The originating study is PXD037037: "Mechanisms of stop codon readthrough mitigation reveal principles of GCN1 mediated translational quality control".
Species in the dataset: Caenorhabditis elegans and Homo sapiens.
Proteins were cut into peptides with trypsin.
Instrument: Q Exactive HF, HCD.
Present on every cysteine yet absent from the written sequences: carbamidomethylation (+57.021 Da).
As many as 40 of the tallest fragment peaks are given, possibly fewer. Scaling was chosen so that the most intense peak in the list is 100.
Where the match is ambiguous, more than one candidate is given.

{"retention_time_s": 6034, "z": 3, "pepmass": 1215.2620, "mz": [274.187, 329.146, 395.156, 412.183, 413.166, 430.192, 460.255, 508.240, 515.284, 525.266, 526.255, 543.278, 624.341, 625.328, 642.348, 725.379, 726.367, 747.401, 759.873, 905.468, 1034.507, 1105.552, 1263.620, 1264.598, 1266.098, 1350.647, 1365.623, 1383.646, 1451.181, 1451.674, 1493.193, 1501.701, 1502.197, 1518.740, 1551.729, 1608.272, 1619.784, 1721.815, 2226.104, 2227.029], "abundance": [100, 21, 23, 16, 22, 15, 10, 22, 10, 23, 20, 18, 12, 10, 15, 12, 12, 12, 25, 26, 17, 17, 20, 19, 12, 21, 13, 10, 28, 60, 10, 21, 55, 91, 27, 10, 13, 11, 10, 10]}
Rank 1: QAETLVTPVSSPHASDTTTTTPASGTAESASTVADVR
Confidence: 90%
PTMs: none | Molecular formula: C150H247N43O62 | Cleavages seen: 17 of 36 | Protein match: MIF4G domain-containing protein (ifg-1, A0A486WX07) | Residues: 269-305 | Species: Caenorhabditis elegans | Precursor neutral mass: 3642.764 Da | Order taken from the database: Q1-E3, P8-S11, P12-T17, P22-A23, G25-T26, S29-A30, S31-V33, A34-D35, V36-R37
Marked peaks:
274.19,y2
460.26,y4
747.40,y7
905.47,y9
1034.51,y10
1105.55,y11
1263.62,y13
1350.65,y14
1518.74,y16
759.87,y16++
1619.78,y17
1266.10,y26++
1451.18,y30++
1501.70,y31++
329.15,b3
430.19,b4
543.28,b5
642.35,b6
1721.82,b17
1493.19,y31-NH3++
412.18,b4-H2O
413.17,b4-NH3
525.27,b5-H2O
526.26,b5-NH3
624.34,b6-H2O
625.33,b6-NH3
725.38,b7-H2O
726.37,b7-NH3
515.28,a5
1451.67,y30++ isotope
1502.20,y31++ isotope